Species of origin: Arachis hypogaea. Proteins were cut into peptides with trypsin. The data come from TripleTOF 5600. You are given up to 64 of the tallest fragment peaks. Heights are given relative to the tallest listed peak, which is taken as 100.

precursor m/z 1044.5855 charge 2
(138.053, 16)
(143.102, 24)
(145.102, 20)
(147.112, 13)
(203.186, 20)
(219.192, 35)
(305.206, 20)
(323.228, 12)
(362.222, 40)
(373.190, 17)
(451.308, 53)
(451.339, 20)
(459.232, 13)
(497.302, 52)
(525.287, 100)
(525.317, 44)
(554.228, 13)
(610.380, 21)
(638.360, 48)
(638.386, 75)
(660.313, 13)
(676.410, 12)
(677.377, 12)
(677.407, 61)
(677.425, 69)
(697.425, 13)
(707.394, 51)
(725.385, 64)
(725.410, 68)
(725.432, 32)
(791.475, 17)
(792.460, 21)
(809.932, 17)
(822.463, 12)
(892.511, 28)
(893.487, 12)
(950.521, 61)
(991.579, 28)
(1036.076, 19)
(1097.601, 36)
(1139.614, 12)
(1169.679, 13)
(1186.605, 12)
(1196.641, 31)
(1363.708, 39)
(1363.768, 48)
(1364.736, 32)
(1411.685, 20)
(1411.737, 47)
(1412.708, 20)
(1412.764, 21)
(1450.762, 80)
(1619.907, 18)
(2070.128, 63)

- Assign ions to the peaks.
  y3 +PEK(itraq8) (677.407), y5 +TN (892.511), y6 +V (991.579), y9 +PQF (1363.768), y10 +S (1450.762), b2 +(itraq8)-GY (525.287), b3 +I (638.386), b4 +S (725.410), b5 +P (822.463), b6 +Q (950.521), b7 +F (1097.601), b8 +V (1196.641), b10 +TN (1411.737), b4-H2O (707.394), a2 (497.302), a3 (610.380), prec-NH3²⁺ (1036.076)

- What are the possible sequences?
  (itraq8)-GYISPQFVTNPEK(itraq8) (confidence 99%)

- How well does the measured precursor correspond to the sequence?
  +2.5 ppm, based on a calculated m/z of 1044.5829.

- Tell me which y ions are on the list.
  y3, y5, y6, y9 and y10.

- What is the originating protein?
  RuBisCO large subunit-binding protein subunit alpha (Ahy_A03g016918, A0A445E4X3), residues 314 to 326 (shared; other genes: 1).